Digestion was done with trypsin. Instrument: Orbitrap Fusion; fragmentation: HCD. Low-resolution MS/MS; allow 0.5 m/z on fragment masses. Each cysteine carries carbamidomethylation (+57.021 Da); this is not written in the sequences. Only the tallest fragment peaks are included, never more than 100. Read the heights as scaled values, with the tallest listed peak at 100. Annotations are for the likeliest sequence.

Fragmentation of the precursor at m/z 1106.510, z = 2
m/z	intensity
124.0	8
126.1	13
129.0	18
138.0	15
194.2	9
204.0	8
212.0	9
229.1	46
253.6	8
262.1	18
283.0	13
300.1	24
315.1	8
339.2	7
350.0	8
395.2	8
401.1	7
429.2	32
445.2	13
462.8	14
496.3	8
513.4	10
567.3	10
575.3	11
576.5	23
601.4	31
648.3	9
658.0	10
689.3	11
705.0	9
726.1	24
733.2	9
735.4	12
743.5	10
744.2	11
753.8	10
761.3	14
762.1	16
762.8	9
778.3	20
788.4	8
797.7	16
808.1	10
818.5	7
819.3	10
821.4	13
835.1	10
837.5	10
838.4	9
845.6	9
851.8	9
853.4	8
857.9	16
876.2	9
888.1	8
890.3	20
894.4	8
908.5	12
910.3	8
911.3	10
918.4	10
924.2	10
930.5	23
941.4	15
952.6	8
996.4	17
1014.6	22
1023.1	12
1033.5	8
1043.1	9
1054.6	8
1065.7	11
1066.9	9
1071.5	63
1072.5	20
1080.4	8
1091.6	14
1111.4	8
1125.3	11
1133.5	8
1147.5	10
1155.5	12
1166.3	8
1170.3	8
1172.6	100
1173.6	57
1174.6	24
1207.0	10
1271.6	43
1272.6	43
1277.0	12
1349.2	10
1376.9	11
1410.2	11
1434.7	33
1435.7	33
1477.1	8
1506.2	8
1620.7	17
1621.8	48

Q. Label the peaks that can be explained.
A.
212.0  b2-NH3
229.1  b2
262.1  y2
283.0  b3-NH3
300.1  b3
401.1  a4
429.2  b4
445.2  y4-NH3
575.3  b5-NH3
689.3  y6
761.3  b7-NH3
778.3  b7
788.4  y7
941.4  b8
1014.6  y9
1054.6  y10-NH3
1071.5  y10
1072.5  y10 iso1
1172.6  y11
1173.6  y11 iso1
1271.6  y12
1434.7  y13
1435.7  y13 iso1
1620.7  y15

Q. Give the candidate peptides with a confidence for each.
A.
  NNAEYGEYVTGPEVINAESR (confidence 99%)